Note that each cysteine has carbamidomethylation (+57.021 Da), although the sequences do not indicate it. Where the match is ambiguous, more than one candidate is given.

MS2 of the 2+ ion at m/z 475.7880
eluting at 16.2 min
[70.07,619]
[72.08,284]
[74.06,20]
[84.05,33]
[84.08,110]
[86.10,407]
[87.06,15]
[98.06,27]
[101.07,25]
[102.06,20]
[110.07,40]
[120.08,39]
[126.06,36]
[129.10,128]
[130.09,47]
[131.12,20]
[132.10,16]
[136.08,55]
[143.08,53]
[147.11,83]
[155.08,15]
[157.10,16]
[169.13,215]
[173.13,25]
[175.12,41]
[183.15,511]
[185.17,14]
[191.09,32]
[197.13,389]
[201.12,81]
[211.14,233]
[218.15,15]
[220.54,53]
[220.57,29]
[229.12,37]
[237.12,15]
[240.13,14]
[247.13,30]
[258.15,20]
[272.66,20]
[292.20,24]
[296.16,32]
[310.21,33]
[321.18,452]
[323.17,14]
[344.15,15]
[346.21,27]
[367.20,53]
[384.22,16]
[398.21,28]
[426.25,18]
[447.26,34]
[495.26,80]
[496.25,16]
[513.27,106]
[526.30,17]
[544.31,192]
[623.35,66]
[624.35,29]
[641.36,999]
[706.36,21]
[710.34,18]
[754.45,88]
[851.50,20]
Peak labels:
y1 +K 147.11
y3 +AQ 346.21
y4 +T 447.26
y5 +P 544.31
y5++ 272.66
y6 +P 641.36
y6++ 321.18
y7 +L 754.45
y8 +P 851.50
y8++ 426.25
b2 +VP 197.13
b3 +L 310.21
y1-H2O 129.10
y1-NH3 130.09
y2-NH3 258.15
y5-H2O 526.30
y6-H2O 623.35
b3-H2O 292.20
a2 169.13
internal PL-CO 183.15
internal PL 211.14
internal PPT 296.16
internal PPTA 367.20
internal PTAQ 398.21
internal PPTAQ 495.26
imm(P) 70.07
imm(V) 72.08
imm(T) 74.06
imm(Q-NH3) 84.05
imm(K-NH3) 84.08
imm(L/I) 86.10
imm(Q) 101.07
Top candidate: VPLPPTAQK (high, 99%)
Mods: none | Protein's organism: Plasmodium falciparum | Observed mass: 949.561 Da | Stretches of unproven order: A7-Q8

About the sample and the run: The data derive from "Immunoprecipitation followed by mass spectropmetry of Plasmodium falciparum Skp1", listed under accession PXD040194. The specimen is from Plasmodium falciparum 3D7. The digesting enzyme was trypsin. The mass spectrometer used was Q Exactive HF, with HCD as the fragmentation method.